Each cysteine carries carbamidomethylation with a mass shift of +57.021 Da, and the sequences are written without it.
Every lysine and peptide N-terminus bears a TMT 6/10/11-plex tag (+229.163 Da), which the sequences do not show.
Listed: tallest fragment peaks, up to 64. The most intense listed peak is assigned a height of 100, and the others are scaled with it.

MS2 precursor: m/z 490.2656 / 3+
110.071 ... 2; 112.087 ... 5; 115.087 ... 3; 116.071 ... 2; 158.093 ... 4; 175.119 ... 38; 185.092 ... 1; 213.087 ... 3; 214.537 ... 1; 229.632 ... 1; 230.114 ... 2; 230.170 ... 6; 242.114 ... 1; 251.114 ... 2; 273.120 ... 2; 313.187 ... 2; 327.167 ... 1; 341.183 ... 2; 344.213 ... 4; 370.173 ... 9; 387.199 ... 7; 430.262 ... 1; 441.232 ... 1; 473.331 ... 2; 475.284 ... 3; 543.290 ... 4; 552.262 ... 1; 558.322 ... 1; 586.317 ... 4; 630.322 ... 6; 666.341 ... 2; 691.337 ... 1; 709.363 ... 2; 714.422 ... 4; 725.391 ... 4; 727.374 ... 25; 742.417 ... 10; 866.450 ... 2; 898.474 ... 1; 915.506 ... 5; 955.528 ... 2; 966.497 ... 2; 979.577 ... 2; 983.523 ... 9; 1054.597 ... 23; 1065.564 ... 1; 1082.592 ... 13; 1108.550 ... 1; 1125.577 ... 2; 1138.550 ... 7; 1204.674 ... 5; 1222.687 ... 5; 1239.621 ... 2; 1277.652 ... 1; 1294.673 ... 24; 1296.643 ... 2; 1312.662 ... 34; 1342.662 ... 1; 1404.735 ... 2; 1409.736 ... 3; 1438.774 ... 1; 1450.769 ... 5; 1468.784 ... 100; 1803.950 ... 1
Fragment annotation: y1 (175.119), y3 (387.199), y5 (543.290), y6 (630.322), y7 (727.374), y10 (1125.577), b1 (344.213), b3 (586.317), b4 (742.417), b7 (983.523), b8 (1082.592), b10 (1294.673), y1-NH3 (158.093), y2-NH3 (273.120), y3-NH3 (370.173), y7-H2O (709.363), y8-NH3 (866.450), y10-NH3 (1108.550), b2-NH3 (441.232), b4-NH3 (725.391), b7-NH3 (966.497), b8-NH3 (1065.564), b10-NH3 (1277.652), a2 (430.262), a3 (558.322), a4 (714.422), a7 (955.528), a8 (1054.597), p (1468.784), internal PS (185.092), internal PD (213.087), internal PSG (242.114), internal PSGV (341.183), imm R-NH3 (112.087), tag ion (230.170)
ID: NNQRPSGVPDR
Confidence: 99%
PTMs: only the fixed ones
Molecular formula: C57[13C]4H102N21[15N]O20
Calculated monoisotopic mass: 1467.7745 Da
Backbone bonds with an ion: 8 of 10
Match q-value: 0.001
Precursor neutral mass: 1467.775 Da
Stretches of unproven order: N2-Q3, P9-D10

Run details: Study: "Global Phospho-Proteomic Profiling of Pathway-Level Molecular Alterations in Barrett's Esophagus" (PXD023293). Species: Homo sapiens. Sample conditions: material: esophageal biopsy; multiplexed: Barrett's esophagus, paired adjacent normal and non-Barrett's control biopsies. Proteins were subjected to digestion with trypsin. Data acquired on Q Exactive HF-X. Fragment m/z values are singly charged equivalents where a charge could be assigned, and as recorded otherwise.